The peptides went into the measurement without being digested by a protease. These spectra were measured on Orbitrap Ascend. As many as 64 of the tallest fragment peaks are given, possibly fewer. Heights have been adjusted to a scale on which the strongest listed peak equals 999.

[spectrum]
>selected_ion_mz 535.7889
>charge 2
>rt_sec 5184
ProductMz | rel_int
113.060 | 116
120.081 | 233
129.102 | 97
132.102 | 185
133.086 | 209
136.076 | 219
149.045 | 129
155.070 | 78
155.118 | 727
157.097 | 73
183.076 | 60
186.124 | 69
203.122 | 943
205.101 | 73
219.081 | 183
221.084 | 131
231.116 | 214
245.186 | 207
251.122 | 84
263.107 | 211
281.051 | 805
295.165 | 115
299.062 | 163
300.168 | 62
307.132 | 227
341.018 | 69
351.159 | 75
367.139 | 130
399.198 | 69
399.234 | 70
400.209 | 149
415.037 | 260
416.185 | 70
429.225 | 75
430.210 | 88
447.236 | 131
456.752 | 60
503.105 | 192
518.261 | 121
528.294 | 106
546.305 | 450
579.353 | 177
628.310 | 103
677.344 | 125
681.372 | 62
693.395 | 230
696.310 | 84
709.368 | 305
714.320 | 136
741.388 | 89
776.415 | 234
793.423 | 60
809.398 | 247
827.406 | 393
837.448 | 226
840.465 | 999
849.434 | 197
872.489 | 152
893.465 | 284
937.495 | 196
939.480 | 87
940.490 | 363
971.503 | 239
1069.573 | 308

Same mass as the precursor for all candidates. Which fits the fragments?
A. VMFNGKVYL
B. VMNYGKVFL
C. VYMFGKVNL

A = VMFNGKVYL. b and y ions matched: 10 for A, 5 for B and 3 for C.

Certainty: secure, 99%
Peak labels:
* 120.081 = imm(F)
* 132.102 = y1
* 136.076 = imm(Y)
* 203.122 = a2
* 231.116 = b2
* 295.165 = y2
* 300.168 = NGK internal
* 399.234 = NGKV internal
* 447.236 = FNGK internal
* 579.353 = y5
* 677.344 = b6
* 693.395 = y6
* 776.415 = b7
* 840.465 = y7
* 939.480 = b8
* 971.503 = y8